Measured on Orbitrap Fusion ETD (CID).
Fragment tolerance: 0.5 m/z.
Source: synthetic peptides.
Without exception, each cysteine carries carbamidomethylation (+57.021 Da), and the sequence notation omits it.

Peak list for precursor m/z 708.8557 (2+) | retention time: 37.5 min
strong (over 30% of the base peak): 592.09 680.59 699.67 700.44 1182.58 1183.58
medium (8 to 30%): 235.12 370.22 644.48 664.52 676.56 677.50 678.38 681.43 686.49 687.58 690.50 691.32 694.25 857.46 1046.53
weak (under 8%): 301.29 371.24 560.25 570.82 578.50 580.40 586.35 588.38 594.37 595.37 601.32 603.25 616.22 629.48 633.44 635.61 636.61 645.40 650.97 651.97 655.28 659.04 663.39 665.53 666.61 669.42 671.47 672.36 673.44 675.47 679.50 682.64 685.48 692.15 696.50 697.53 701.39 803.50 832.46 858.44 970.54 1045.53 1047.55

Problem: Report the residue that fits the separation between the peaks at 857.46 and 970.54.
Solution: The two peaks differ by 113.08; this matches leucine or isoleucine (L/I), residue mass 113.08.

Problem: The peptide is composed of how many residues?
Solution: 13 residues long.

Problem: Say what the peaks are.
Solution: 1182.58 (y11), 699.67 (precursor-H2O++), 592.09 (y11++), 1183.58 (y11 iso1), 857.46 (y8), 235.12 (b2), 858.44 (y8 iso1), 560.25 (b5), 629.48 (y6), 970.54 (y9), 301.29 (y3)

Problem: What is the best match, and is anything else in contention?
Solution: SM(ox)PDIDLNLTGPK
Estimated confidence: firm
Could also be: -

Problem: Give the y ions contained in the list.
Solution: y3, y6, y8, y9 and y11.

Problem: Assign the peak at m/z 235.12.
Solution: m/z 235.12 is assigned as b2, that is, the first 2 residues (SM), charge 1+.